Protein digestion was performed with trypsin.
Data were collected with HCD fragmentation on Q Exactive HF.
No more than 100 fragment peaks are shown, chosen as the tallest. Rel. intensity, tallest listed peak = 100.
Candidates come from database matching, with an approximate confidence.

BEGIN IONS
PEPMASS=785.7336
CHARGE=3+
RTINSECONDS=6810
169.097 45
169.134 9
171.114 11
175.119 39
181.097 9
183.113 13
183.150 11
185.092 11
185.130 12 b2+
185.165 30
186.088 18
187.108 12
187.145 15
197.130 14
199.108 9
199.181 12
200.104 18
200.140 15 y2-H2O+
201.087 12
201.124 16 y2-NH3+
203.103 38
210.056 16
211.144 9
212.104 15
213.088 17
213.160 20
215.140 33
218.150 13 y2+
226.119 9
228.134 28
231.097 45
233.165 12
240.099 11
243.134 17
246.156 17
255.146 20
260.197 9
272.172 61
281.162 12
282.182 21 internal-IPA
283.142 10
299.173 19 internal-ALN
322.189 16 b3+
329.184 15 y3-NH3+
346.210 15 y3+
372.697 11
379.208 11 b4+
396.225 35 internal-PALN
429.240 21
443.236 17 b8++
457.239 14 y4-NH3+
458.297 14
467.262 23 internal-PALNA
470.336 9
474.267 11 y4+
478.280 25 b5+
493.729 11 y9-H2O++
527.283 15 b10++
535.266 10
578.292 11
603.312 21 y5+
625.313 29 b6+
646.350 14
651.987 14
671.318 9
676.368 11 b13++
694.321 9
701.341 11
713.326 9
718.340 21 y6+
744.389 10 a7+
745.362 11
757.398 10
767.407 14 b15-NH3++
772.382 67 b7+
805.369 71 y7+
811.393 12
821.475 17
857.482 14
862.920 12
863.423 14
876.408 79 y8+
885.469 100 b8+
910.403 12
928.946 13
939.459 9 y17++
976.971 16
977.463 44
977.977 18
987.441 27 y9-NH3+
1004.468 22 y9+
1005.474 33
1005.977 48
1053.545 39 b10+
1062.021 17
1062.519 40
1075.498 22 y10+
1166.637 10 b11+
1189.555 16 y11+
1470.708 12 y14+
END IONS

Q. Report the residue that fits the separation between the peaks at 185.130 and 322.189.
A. The two peaks differ by 137.059; this matches histidine (H), residue mass 137.059.

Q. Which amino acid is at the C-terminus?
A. Lysine (K).

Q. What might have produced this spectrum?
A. ALHGVM(ox)FIPALNAQASDEQQAK
Posterior probability: 0.99

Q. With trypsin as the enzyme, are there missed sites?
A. Missed sites: 0.

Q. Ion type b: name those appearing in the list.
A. b2, b3, b4, b5, b6, b7, b8, b10, b11 and b13.